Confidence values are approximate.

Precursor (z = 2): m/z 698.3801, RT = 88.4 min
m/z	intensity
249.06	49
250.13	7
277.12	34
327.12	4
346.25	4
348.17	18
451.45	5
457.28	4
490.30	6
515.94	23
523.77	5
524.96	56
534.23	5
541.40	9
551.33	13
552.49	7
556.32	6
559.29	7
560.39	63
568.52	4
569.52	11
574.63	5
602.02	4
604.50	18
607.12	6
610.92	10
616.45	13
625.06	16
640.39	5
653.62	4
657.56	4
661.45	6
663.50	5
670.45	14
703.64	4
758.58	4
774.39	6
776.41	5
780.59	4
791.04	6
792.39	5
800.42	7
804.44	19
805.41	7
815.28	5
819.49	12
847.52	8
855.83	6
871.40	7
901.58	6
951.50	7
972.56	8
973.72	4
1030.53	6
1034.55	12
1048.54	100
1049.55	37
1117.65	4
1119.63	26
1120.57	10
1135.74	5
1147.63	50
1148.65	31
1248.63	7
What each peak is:
* 249.06 = y2
* 490.30 = y4
* 604.50 = y5
* 804.44 = y7
* 951.50 = y8
* 1048.54 = y9
* 524.96 = y9 2+
* 1119.63 = y10
* 560.39 = y10 2+
* 277.12 = b2
* 348.17 = b3
* 792.39 = b7
* 1034.55 = b9
* 1147.63 = b10
* 1248.63 = b11
* 625.06 = b11 2+
* 1030.53 = y9-H2O
* 515.94 = y9-H2O 2+
* 551.33 = y10-H2O 2+
* 774.39 = b7-H2O
* 805.41 = y7 isotope
* 1049.55 = y9 isotope
* 1120.57 = y10 isotope
* 1148.65 = b10 isotope
Putative peptide: IYAPFTVNKITE
Conf.: 99%
Mods: none
Error: +0.8 ppm
Intensity explained: 71%
Bond coverage: 9 of 11
Protein: Uncharacterized FAD-binding protein C17H9.12c (SPAC17H9.12c, O13809)
Location: 41-52
Taxon: Schizosaccharomyces pombe
Precursor neutral mass: 1394.746 Da
Order taken from the database: I1-Y2, T6-V7

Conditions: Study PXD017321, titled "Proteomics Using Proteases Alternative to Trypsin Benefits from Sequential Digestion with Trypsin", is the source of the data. The sample originates from Schizosaccharomyces pombe OY26. Conditions of this sample: strain: oy26; material: whole cell lysate; extract: in-gel digest with GluC. Proteolytic enzyme: Glu-C. The instrument in this experiment was LTQ Orbitrap Elite; ions were fragmented by CID. Fragment m/z values are accurate only to about 0.5.